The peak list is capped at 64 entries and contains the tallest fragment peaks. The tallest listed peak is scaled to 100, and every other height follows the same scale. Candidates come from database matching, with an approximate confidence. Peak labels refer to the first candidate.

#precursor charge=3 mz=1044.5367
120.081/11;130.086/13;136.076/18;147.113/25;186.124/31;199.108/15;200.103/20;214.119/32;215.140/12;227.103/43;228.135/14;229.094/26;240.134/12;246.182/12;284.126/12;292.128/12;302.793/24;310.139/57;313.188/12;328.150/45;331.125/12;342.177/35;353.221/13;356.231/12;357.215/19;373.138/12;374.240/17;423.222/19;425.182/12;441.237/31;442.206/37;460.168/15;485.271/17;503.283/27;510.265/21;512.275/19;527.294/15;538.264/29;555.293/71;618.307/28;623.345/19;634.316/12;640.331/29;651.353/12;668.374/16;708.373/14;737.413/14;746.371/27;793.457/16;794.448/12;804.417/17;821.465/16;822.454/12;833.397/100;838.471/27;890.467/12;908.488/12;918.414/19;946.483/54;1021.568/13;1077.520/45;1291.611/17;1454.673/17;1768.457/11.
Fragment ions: y1 +K 147.113; y2 +V 246.182; y3 +Q 374.240; y4 +E 503.283; y5 +D 618.307; y6 +Q 746.371; y7 +S 833.397; y8 +L 946.483; y9 +M 1077.520; y11 +DV 1291.611; y12 +Y 1454.673; b2 +NV 214.119; b4 +NN 442.206; b5 +I 555.293; b6 +L 668.374; b8 +GL 838.471; y1-NH3 130.086; y3-H2O 356.231; y3-NH3 357.215; y4-H2O 485.271; b4-NH3 425.182; b5-NH3 538.264; b6-NH3 651.353; b7-NH3 708.373; b8-NH3 821.465; b9-NH3 908.488; b10-NH3 1021.568; a2 186.124; a5 527.294; internal PE-CO 199.108; internal AQ 200.103; internal TL 215.140; internal PE 227.103; internal NI 228.135; internal NN 229.094; internal QY 292.128; internal PET-H2O 310.139; internal LAQ 313.188; internal PET 328.150; internal SQD 331.125; internal NNI 342.177; internal QDE 373.138; internal LPET 441.237; internal SQDE 460.168; internal PETLA 512.275; internal PETLAQ 640.331; imm Y 136.076
Plausible peptides:
#1 NVNNILGLSLPETLAQYDVMLSQDEQVK 99%
Modified residues: none
Formula: C136H223N35O47S
Calculated monoisotopic mass: 3130.5856 Da
Error: +0.8 ppm
Share of listed intensity explained: 82%
Backbone bonds with an ion: 16 of 27
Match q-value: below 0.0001
From protein: Dihydroxy-acid dehydratase (ilvD, B4F1U3)
Location: 348-375
Residues whose order the peaks leave open: N1-V2, G7-L8, S9-Q16, D18-V19

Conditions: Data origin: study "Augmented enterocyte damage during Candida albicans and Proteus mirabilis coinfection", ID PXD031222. The study's record names Candida albicans and Proteus mirabilis HI4320. The enzyme used for digestion was trypsin. The instrument used was Q Exactive HF.